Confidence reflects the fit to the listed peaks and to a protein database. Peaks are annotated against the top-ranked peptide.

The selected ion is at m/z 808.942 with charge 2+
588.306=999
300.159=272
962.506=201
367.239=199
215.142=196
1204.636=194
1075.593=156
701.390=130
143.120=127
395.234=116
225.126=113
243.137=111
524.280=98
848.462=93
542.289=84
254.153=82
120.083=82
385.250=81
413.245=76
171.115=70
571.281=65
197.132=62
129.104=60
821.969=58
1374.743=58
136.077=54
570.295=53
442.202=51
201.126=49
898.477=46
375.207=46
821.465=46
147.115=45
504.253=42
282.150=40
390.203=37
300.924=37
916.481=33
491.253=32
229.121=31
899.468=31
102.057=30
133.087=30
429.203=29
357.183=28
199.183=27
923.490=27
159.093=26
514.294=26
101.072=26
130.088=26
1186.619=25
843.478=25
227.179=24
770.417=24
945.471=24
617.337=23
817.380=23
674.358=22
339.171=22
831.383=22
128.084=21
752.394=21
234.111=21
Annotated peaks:
| m/z | ion |
|---|---|
| 588.306 | y5 |
| 300.159 | b3 |
| 962.506 | y8 |
| 215.142 | a2 |
| 1204.636 | y10 |
| 1075.593 | y9 |
| 701.390 | y6 |
| 143.120 | internal LG-CO |
| 395.234 | b4-H2O |
| 225.126 | b2-H2O |
| 243.137 | b2 |
| 524.280 | b5-H2O |
| 848.462 | y7 |
| 542.289 | b5 |
| 120.083 | immonium F |
| 385.250 | a4 |
| 413.245 | b4 |
| 171.115 | internal LG |
| 571.281 | y5-NH3 |
| 129.104 | y1-H2O |
| 1374.743 | y12 |
| 570.295 | y5-H2O |
| 442.202 | internal PTNE |
| 898.477 | b8-H2O |
| 375.207 | internal INF |
| 147.115 | y1 |
| 504.253 | internal EINF |
| 282.150 | b3-H2O |
| 390.203 | y3 |
| 916.481 | b8 |
| 491.253 | y4 |
| 899.468 | b8-NH3 |
| 102.057 | a1 |
| 357.183 | internal EIN |
| 514.294 | a5 |
| 130.088 | y1-NH3 |
| 1186.619 | y10-H2O |
| 339.171 | internal EIN-H2O |
| 752.394 | b7-NH3 |
Likeliest peptide: ELGIEINFIPTNEK
Match confidence: 99%
Alternatives: nothing close
Chemical formula: C73H117N17O24
Calculated mass: 1615.8457 Da
Backbone bonds with an ion: 11 of 13
Measured neutral mass: 1615.869 Da
Order not fixed by the main ion series: E1-L2, N12-E13

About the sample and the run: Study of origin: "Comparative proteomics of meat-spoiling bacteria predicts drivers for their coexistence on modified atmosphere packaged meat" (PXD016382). Sample conditions: material: bacterial cells; medium: meat simulation medium; time: exponential growth phase. The proteins underwent trypsin digestion. Fragmentation by HCD; spectra measured on Q Exactive HF-X.